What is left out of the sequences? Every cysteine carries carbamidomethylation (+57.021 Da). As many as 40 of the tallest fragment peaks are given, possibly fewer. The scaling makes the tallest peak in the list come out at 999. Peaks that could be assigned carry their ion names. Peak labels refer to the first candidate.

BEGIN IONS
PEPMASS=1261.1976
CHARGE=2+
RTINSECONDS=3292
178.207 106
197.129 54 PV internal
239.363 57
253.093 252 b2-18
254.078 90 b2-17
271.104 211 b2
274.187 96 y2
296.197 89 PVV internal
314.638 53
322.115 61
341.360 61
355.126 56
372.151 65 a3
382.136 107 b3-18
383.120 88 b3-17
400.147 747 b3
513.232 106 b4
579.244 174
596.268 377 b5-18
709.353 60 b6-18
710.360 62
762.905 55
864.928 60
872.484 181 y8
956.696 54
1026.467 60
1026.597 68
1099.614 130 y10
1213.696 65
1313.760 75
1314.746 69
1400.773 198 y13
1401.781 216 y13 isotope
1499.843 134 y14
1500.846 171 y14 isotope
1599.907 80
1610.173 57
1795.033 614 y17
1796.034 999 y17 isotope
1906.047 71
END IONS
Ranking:
#1 [Acetyl]-NNEITIPVVVSTINLPTVTAEVR | 35%
Neutral mass: 2520.381 Da

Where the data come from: Organism: Flavobacterium johnsoniae UW101. Recorded for this sample: strain: UW101; extract: SDS-PAGE gel bands, trypsin digest. Enzymatic digestion was performed using trypsin. The experiment used Orbitrap Fusion Lumos as its mass spectrometer.